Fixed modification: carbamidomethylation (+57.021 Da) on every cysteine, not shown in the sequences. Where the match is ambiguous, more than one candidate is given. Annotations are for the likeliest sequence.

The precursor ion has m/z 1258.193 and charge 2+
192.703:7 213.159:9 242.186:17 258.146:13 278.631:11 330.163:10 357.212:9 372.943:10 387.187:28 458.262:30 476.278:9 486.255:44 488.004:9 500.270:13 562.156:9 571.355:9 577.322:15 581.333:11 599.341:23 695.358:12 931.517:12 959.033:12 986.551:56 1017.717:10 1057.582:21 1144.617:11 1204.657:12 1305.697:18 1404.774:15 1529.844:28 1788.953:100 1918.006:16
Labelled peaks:
y4	476.278
y5 +T	577.322
y9	986.551
y10 +A	1057.582
y11 +F	1204.657
y12 +T	1305.697
y13 +V	1404.774
y17	1788.953
y18++ +K	959.033
b3 +VET	330.163
b4 +G	387.187
b5 +V	486.255
b6 +L	599.341
b15	1529.844
y3-H2O	357.212
y4-H2O	458.262
b6-H2O	581.333
int(VL)	213.159
int(LK)	242.186
int(TGV)	258.146
Putative peptide: VETGVLKPGMVVTFAPVNVTTEVK (confidence 99%)
Mods: none
Formula: C114H191N27O34S
Matched intensity: 79%
Bond coverage: 12 of 23
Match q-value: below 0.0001
Measured neutral mass: 2514.371 Da
Residues the ladder does not order: V1-T3, P8-V11, P16-V19, T21-K24

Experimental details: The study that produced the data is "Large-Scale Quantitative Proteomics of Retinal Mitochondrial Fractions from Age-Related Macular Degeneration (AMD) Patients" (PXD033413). Organism: Homo sapiens. Conditions of this sample: material: retinal pigment epithelium, organelle-enriched fraction; clinical group: no AMD (Minnesota Grading System stage 1). Protein digestion was performed with trypsin. For these measurements the instrument was Orbitrap Fusion Lumos.